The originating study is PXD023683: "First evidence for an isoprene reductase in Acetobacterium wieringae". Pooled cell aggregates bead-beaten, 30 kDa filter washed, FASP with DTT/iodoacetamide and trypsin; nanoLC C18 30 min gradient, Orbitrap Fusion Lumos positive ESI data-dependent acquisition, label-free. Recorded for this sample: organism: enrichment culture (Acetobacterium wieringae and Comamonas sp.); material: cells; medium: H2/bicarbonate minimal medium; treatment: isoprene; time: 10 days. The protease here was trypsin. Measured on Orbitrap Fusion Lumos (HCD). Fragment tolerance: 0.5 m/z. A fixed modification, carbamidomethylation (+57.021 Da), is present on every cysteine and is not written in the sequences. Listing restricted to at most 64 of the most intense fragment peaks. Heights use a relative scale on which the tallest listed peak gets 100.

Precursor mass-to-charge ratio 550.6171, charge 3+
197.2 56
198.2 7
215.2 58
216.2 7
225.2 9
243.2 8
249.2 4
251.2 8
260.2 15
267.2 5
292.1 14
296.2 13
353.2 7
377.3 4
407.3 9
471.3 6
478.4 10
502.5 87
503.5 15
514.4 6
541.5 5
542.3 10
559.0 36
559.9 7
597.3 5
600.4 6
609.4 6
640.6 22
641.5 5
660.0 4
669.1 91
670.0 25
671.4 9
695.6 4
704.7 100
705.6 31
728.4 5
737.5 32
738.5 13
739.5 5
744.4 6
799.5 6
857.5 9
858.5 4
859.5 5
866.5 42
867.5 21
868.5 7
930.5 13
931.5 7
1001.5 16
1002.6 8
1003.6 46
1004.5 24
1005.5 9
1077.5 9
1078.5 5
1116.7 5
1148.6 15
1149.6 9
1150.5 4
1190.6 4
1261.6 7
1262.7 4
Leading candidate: EIAGYIHEGAMAFLK (confidence 99%)
Error: +0.7 ppm; Intensity explained: 62%; Cleavages seen: 11 of 14; Neutral mass: 1648.829 Da
Fragment assignments:
mz,ion
260.2,y2 +LK
407.3,y3 +F
478.4,y4 +A
609.4,y5 +M
737.5,y7 +GA
866.5,y8 +E
1003.6,y9 +H
502.5,y9++
1116.7,y10 +I
559.0,y10++
640.6,y11++ +Y
669.1,y12++ +G
704.7,y13++ +A
243.2,b2 +EI
660.0,y12-H2O++
225.2,b2-H2O
296.2,b3-H2O
353.2,b4-H2O
215.2,a2
738.5,y7 isotope
867.5,y8 isotope
1004.5,y9 isotope